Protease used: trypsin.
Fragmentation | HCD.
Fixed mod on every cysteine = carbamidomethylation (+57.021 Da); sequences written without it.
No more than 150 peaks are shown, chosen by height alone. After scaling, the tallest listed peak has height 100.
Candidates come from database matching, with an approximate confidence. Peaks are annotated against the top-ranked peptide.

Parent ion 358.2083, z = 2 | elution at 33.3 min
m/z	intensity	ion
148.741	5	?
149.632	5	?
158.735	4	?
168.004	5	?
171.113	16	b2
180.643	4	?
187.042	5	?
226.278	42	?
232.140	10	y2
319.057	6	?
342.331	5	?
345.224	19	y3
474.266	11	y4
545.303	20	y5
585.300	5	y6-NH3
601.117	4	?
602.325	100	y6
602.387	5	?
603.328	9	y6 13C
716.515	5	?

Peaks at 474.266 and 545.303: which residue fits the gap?
Difference 71.037, in line with alanine (A) (residue mass 71.037).

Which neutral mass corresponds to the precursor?
Take the m/z, subtract 1.00728, multiply what remains by 2, and you get 714.402 Da.

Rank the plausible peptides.
LGAELGR (99%)